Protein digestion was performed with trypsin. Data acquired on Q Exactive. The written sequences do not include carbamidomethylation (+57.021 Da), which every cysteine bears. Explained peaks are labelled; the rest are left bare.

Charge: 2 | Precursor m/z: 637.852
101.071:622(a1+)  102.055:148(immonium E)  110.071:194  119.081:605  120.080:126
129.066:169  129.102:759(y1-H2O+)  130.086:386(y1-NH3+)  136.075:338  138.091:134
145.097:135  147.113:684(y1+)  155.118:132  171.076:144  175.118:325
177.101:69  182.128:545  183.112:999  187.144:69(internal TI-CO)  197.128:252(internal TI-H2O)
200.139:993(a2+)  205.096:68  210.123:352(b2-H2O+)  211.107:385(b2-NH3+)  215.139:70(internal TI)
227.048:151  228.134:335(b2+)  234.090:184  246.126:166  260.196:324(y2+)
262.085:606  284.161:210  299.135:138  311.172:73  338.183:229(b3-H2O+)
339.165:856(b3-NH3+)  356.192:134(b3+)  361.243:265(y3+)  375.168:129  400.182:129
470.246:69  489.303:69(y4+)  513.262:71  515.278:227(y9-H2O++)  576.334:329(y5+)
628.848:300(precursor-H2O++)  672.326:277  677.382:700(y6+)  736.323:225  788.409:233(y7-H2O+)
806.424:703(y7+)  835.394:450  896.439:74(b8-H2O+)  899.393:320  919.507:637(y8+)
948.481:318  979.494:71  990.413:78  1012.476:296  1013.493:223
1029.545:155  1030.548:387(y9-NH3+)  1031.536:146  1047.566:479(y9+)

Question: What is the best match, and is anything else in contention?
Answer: {"QVQLETSQTIK": "very high"}

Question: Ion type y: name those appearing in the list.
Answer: y1, y2, y3, y4, y5, y6, y7, y8 and y9.